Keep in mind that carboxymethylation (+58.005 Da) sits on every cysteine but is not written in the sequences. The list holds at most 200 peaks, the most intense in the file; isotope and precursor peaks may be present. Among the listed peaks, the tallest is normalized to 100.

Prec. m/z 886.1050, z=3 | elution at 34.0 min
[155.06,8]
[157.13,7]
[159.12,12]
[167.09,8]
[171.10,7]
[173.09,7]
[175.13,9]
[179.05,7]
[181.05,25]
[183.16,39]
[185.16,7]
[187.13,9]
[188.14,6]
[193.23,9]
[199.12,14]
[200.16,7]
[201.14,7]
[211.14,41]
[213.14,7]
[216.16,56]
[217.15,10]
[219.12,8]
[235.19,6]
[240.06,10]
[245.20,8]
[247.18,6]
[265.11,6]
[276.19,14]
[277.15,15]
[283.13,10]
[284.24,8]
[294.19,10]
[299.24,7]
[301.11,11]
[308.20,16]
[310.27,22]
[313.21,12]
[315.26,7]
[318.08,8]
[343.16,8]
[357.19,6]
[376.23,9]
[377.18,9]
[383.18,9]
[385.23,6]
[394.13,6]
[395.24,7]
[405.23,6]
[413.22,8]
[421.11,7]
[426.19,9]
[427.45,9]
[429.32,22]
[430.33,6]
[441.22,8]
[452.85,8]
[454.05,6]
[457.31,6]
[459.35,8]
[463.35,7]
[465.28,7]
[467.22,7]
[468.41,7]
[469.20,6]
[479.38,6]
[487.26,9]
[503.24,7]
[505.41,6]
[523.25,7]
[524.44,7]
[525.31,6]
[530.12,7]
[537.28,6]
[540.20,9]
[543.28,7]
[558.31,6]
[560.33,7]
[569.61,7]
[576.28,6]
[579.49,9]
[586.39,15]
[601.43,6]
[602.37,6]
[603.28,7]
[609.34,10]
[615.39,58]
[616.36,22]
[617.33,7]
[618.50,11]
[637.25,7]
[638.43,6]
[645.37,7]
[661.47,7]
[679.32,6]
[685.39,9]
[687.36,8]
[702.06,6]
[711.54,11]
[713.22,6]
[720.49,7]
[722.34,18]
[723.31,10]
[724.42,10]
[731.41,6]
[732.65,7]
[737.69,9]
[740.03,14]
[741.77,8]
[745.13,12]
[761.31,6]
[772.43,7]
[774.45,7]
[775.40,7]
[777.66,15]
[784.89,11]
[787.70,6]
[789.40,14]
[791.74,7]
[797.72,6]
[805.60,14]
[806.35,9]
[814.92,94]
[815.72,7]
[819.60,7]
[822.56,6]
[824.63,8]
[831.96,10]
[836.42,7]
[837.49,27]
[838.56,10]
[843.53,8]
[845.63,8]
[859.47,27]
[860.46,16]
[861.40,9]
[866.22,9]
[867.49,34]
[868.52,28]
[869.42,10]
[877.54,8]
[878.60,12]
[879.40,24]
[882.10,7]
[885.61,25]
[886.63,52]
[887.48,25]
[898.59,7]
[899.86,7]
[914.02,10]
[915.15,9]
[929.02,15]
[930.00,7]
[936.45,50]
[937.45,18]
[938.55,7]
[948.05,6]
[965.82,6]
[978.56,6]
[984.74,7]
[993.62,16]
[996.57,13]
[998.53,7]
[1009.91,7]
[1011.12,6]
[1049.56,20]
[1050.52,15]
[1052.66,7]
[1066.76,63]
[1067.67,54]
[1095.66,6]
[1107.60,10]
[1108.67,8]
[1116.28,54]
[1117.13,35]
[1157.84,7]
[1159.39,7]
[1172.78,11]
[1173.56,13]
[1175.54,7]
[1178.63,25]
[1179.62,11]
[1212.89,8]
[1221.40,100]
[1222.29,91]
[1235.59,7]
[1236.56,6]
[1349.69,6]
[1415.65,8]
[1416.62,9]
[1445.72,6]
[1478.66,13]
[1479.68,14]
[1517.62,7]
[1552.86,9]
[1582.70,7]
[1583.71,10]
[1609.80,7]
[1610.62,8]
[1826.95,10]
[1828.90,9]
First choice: SQPIVFEVFGHYQQHPFPPLCK (confidence 99%)
PTMs: only the fixed ones; Chemical formula: C126H178N30O32S; Calculated mass: 2655.2944 Da; Mass error: -0.5 ppm; Matched intensity: 24%; Cleavages seen: 14 of 21; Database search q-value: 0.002; Protein match: Kinesin-like protein KIF1A (Kif1a, P33173); Residues the ladder does not order: S1-Q2, F6-V8, Y12-Q14, C21-K22
Fragment ions:
199.12: b2-NH3
211.14: y3^2
216.16: b2
308.20: y2
313.21: b3
421.11: y3
426.19: b4
615.39: y5
616.36: y5 13C
711.54: y17^3
805.60: y13^2
859.47: y7
860.46: y7 13C
879.40: y14^2
948.05: b16^2
978.56: y8-H2O
996.57: y8
1066.76: y17^2
1116.28: y18^2
1172.78: y19^2
1221.40: y20^2
1415.65: y11
1552.86: y12
1609.80: y13
1610.62: y13 13C

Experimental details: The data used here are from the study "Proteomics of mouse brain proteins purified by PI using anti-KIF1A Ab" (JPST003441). The biological source of the sample is Mus musculus. Experimental condition: material: brain; treatment: pull-down with anti-KIF1A antibody. Proteolysis was carried out with trypsin. The instrument was Orbitrap Fusion Lumos, and the fragmentation method was HCD. Fragment masses are of low resolution, good to about 0.5 m/z.